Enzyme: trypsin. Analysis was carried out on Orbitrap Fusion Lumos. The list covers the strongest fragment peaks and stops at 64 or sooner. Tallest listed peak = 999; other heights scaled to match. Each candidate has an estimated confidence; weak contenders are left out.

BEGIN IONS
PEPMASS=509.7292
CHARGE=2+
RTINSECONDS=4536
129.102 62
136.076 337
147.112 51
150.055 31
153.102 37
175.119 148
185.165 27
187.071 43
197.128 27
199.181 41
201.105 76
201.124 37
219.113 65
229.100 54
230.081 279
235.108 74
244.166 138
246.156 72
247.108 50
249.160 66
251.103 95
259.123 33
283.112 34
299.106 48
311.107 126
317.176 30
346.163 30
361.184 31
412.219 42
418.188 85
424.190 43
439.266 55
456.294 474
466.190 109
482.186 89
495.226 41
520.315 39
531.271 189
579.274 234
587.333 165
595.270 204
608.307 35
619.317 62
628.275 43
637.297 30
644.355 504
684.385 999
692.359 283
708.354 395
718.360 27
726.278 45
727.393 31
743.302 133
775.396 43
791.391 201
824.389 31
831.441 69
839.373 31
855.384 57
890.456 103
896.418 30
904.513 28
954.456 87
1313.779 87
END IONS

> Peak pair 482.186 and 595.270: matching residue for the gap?
Difference 113.084, in line with leucine or isoleucine (L/I) (residue mass 113.084).

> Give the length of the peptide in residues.
Residues: 7.

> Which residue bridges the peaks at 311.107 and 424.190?
Observed 113.083, residue mass 113.084, matched to leucine or isoleucine (L/I).

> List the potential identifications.
YM(ox)LLC(cam)M(ox)R
Probability correct: 99%
Close rivals: none

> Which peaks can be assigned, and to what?
175.119 y1 +R | 482.186 y3 +C(cam)M(ox) | 595.270 y4 +L | 708.354 y5 +L | 855.384 y6 +M(ox) | 311.107 b2 +YM(ox) | 424.190 b3 +L | 418.188 y3-64 | 531.271 y4-64 | 644.355 y5-64 | 791.391 y6-64 | 247.108 b2-64 | 283.112 a2 | 136.076 immonium Y